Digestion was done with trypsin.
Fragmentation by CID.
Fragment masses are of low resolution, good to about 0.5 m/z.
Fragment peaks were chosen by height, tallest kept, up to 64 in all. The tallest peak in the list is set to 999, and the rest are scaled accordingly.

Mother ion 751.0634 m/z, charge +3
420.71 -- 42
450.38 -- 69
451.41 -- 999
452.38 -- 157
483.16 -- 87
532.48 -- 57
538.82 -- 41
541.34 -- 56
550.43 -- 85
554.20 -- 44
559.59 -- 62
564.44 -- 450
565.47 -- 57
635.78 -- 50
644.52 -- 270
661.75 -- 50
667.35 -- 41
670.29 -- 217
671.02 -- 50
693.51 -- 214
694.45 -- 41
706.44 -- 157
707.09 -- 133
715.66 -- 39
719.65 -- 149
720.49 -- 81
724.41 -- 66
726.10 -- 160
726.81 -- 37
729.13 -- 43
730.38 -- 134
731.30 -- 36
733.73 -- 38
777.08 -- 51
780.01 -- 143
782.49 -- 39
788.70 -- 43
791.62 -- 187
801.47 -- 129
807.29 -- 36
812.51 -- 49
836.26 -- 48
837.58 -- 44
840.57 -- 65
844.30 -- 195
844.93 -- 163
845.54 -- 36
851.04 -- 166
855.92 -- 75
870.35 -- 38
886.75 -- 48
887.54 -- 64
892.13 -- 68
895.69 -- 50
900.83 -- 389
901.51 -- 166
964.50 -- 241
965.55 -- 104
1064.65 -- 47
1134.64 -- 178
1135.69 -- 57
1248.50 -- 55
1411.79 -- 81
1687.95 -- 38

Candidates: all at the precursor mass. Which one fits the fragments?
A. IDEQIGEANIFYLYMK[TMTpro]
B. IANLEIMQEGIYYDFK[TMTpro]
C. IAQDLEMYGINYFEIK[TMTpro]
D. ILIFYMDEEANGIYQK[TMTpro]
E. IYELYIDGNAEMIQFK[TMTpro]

It's C: IAQDLEMYGINYFEIK[TMTpro]. b and y ions matched to peaks: 3 for A, 5 for B, 18 for C, 3 for D and 6 for E.

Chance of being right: 0.99
Fragment annotation: y1 +K[TMTpro] at 451.41 | y2 +I at 564.44 | y3 +E at 693.51 | y4 +F at 840.57 | y8^2 at 644.52 | y9^2 +Y at 726.10 | y10^2 +M at 791.62 | y11^2 +E at 855.92 | b5 at 541.34 | b6 +E at 670.29 | b7 +M at 801.47 | b8 +Y at 964.50 | b8^2 at 483.16 | b10 +GI at 1134.64 | b11 +N at 1248.50 | b12 +Y at 1411.79 | b12^2 at 706.44 | b13^2 +F at 780.01 | b14 +E at 1687.95 | b14^2 at 844.30 | b15^2 +I at 900.83 | y10-H2O^2 at 782.49 | b15-H2O^2 at 892.13 | y1 iso1 at 452.38 | y2 iso1 at 565.47 | y3 iso1 at 694.45 | b8 iso1 at 965.55 | b10 iso1 at 1135.69